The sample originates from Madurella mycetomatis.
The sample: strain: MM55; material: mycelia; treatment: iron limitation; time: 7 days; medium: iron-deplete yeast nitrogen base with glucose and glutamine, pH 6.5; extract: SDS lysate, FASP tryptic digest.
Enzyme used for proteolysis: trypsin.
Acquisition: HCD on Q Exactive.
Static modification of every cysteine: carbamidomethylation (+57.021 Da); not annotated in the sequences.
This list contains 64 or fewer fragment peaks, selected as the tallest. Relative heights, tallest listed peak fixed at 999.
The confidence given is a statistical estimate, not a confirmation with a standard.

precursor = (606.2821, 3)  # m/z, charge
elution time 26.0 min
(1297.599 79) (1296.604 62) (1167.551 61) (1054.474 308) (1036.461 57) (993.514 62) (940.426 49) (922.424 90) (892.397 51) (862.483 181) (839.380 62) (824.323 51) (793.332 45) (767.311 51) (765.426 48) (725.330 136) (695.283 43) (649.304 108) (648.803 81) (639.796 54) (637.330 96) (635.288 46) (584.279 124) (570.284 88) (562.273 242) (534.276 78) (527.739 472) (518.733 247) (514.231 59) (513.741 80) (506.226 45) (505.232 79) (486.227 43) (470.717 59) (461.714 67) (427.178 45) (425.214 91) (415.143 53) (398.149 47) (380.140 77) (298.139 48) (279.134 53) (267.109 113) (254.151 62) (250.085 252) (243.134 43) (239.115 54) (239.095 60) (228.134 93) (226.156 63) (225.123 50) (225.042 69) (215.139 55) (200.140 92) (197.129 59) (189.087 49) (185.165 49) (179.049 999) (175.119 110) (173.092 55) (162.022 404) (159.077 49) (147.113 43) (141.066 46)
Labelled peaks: 175.119 is y1, 637.330 is y5, 765.426 is y6, 862.483 is y7, 993.514 is y8, 267.109 is b2, 398.149 is b3, 695.283 is b6, 824.323 is b7, 380.140 is b3-H2O, 239.115 is a2
Rank 1: HEMPEAEMPKEVAYR
Probability correct: 90%
Could also be: n/a
Modifications: none | Chemical formula: C78H121N21O25S2 | From protein: Glutamate decarboxylase (MMYC01_207939, A0A175W3E5) | Organism: Madurella mycetomatis | Precursor neutral mass: 1815.824 Da | Stretches of unproven order: H1-E2, P4-A6, E11-Y14